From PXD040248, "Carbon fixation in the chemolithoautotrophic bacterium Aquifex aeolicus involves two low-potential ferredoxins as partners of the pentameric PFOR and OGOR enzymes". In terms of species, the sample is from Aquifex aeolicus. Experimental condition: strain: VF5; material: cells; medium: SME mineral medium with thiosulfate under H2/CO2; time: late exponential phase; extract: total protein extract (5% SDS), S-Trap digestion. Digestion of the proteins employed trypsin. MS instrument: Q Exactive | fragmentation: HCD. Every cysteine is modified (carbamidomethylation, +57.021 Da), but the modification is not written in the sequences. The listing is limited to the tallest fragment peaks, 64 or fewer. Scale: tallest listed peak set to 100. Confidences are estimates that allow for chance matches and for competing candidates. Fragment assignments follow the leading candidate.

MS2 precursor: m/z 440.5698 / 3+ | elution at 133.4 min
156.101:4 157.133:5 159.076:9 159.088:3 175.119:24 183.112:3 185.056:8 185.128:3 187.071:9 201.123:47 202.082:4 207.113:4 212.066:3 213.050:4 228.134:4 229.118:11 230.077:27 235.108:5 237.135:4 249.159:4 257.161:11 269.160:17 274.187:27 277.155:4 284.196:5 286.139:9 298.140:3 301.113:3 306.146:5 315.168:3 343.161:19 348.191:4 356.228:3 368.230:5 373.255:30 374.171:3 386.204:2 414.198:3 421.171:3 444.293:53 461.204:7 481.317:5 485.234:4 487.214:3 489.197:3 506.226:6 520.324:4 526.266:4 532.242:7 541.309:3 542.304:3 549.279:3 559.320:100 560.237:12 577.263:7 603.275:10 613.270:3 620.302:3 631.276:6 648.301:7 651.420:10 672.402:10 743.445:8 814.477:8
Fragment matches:
175.119 y1
274.187 y2
373.255 y3
444.293 y4
559.320 y5
672.402 y6
743.445 y7
814.477 y8
230.077 b2
343.161 b3
506.226 b4
577.263 b5
648.301 b6
257.161 y2-17
356.228 y3-17
541.309 y5-18
212.066 b2-18
213.050 b2-17
489.197 b4-17
560.237 b5-17
631.276 b6-17
202.082 a2
315.168 a3
620.302 a6
157.133 internal AI-28
159.076 internal DA-28
185.128 internal AI
187.071 internal DA
201.123 internal ID-28
207.113 internal YA-28
228.134 internal NL
229.118 internal ID
235.108 internal YA
249.159 internal LY-28
277.155 internal LY
286.139 internal DAV
306.146 internal YAA
348.191 internal LYA
Interpretation: DNLYAAIDAVVR 99%
Mods: none; Precursor mass error: -0.4 ppm; Intensity explained: 80%; Backbone bonds with an ion: 10 of 11; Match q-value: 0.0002; Taxon: Aquifex aeolicus; Neutral mass: 1318.688 Da; Termini: one end was not made by the enzyme; Residues whose order the peaks leave open: D1-N2